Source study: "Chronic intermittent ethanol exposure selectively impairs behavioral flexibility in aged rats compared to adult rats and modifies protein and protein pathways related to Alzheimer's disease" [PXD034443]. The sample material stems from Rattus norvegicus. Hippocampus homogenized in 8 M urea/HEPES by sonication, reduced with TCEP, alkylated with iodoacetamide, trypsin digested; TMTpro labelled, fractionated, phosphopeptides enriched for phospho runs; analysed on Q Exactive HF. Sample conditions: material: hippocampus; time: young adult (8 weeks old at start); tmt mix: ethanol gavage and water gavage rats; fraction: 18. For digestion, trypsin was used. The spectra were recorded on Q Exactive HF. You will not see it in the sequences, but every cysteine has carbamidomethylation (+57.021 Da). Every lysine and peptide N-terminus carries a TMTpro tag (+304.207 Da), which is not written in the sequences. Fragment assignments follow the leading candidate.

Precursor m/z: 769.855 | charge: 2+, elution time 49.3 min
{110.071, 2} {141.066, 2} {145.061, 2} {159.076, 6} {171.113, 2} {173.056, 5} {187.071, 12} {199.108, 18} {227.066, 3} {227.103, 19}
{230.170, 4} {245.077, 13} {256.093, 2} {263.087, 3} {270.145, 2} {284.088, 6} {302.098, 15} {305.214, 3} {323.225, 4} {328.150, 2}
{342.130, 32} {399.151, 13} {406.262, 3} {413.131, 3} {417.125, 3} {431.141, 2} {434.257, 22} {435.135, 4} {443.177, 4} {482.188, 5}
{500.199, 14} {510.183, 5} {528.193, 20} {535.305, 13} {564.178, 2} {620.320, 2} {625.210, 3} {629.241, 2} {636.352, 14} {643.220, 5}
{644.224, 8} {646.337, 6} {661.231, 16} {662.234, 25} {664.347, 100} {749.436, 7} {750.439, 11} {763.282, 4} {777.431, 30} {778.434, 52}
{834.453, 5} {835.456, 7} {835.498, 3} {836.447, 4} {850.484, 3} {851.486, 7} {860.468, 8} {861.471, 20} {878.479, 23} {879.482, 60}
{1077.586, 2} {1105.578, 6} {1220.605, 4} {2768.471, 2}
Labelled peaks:
y2-18	245.077
y2	263.087
y3-18	302.098
tag ion	305.214
TPE internal	328.150
PED internal	342.130
PEDG internal	399.151
a1	406.262
y4-18	417.125
EDGE internal	431.141
b1	434.257
y4	435.135
TPED internal	443.177
PEDGE internal	528.193
b2	535.305
y5	564.178
a3	636.352
y6-18	643.220
b3-18	646.337
y6	661.231
b3	664.347
a4	749.436
b4	777.431
a5	850.484
b5-18	860.468
b5	878.479
Matches:
* ETEITPEDGED, confident
Share of listed intensity explained: 52%
Bond coverage: 8 of 10
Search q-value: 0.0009
Measured neutral mass: 1537.695 Da
Order taken from the database: D8-G9, E10-D11